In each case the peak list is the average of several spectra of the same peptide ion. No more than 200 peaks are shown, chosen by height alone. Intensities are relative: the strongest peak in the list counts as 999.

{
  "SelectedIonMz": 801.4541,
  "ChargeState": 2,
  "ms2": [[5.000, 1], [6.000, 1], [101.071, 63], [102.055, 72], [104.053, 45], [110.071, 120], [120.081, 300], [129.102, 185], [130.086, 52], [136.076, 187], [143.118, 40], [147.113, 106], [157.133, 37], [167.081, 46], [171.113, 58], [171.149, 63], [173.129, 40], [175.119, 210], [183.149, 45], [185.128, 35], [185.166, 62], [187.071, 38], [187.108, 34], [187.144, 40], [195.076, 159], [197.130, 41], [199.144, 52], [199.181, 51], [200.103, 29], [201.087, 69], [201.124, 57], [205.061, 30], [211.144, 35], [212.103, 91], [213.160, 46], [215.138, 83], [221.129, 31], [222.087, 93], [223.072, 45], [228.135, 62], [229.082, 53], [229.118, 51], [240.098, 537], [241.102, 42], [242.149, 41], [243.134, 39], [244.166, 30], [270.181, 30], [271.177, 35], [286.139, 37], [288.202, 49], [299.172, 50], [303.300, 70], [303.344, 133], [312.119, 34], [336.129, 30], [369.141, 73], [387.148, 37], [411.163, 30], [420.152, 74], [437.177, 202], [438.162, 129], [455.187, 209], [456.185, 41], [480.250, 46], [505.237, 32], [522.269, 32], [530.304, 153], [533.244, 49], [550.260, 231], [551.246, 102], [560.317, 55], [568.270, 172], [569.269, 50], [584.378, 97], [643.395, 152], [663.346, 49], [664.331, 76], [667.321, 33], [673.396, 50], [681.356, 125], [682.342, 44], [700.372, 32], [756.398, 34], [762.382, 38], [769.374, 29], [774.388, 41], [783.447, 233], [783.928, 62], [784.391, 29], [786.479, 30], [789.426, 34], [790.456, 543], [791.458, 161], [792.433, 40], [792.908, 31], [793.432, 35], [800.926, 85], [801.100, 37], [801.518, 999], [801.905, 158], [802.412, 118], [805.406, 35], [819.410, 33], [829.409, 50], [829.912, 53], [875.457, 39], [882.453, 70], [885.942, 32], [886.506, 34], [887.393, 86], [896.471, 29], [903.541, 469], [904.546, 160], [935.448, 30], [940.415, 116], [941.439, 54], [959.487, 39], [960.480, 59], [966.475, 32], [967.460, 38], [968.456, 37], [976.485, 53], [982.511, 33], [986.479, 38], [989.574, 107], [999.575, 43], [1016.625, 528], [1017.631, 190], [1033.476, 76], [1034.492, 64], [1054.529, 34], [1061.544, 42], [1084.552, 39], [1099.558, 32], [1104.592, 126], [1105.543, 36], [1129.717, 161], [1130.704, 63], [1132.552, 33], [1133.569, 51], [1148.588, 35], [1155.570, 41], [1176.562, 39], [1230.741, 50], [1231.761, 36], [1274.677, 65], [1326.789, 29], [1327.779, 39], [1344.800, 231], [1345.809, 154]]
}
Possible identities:
  QS[Acetyl]NTLLIFINQIR (very high, 99%)
PTMs: acetylation on S2; Calculated monoisotopic mass: 1600.8937 Da; Explained intensity: 39%; Bond coverage: 9 of 12; Organism: Escherichia coli; Residues the ladder does not order: Q1-S2, N3-T4, N10-Q11
Peak assignments: y6 = 790.456 | b2-H2O = 240.098 | y8 = 1016.625 | y7 = 903.541 | immonium F = 120.081 | y11 = 1344.800 | y1 = 175.119 | b4-H2O = 455.187 | y8 isotope = 1017.631 | b5-H2O = 568.270 | y6 isotope = 791.458 | y9 = 1129.717 | y7 isotope = 904.546 | y11 isotope = 1345.809 | y4 = 530.304 | y5 = 643.395 | b6-H2O = 681.356 | int(TL) = 215.138 | a1 = 101.071 | y9 isotope = 1130.704 | int(IN) = 228.135 | b5-H2O isotope = 569.269 | y2 = 288.202 | b6-NH3 = 682.342 | b2-H2O isotope = 241.102 | int(QI) = 242.149 | b4-H2O isotope = 456.185 | int(TL-H2O) = 197.130 | int(TL-CO) = 187.144 | y11-NH3 = 1327.779 | y2-NH3 = 271.177 | y7-NH3 = 886.506 | y11-H2O = 1326.789

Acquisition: Organism of origin: Escherichia coli. Fragmented by HCD.